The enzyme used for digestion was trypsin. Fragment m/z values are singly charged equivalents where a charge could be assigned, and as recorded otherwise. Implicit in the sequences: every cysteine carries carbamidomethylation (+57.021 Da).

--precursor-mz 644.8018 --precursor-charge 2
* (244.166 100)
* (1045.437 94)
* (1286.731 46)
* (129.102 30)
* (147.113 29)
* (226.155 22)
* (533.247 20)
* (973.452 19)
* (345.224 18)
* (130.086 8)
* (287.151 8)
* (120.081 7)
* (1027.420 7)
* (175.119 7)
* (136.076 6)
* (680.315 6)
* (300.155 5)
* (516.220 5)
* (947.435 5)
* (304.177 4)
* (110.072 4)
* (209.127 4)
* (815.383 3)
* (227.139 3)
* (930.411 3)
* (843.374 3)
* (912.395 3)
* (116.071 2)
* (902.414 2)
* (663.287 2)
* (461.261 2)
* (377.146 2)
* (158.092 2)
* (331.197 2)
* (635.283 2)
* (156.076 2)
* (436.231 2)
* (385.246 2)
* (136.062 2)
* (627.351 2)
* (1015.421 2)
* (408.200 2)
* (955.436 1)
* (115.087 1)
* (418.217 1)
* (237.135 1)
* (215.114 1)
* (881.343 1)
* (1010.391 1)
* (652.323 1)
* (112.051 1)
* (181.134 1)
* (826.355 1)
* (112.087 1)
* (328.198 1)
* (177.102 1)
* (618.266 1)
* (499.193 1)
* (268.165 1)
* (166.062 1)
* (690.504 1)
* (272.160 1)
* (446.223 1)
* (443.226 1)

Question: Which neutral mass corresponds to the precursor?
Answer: 1287.589 Da, from (m/z − 1.00728) × 2.

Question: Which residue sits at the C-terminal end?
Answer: K = lysine.

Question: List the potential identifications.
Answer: FRNDFYSDPK, 99%

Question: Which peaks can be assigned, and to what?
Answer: 147.113 (y_1+), 244.166 (y_2+), 446.223 (y_4+), 304.177 (b_2+), 418.217 (b_3+), 533.247 (b_4+), 680.315 (b_5+), 843.374 (b_6+), 930.411 (b_7+), 1045.437 (b_8+), 129.102 (y_1-H2O+), 130.086 (y_1-NH3+), 226.155 (y_2-H2O+), 227.139 (y_2-NH3+), 287.151 (b_2-NH3+), 516.220 (b_4-NH3+), 663.287 (b_5-NH3+), 826.355 (b_6-NH3+), 912.395 (b_7-H2O+), 1027.420 (b_8-H2O+), 652.323 (a_5+), 815.383 (a_6+), 902.414 (a_7+), 377.146 (int(NDF)), 112.087 (imm R-NH3), 120.081 (imm F), 136.076 (imm Y)

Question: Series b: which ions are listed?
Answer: b2, b3, b4, b5, b6, b7 and b8.

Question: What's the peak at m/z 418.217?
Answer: The ion observed at m/z 418.217 is b_3+. It represents the first 3 residues (FRN), charge 1+.

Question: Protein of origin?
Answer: Bleomycin hydrolase (LOC118275013, A0A9R0EYP5, Spodoptera frugiperda), residues 39 to 48 (other genes whose proteins hold it: 1).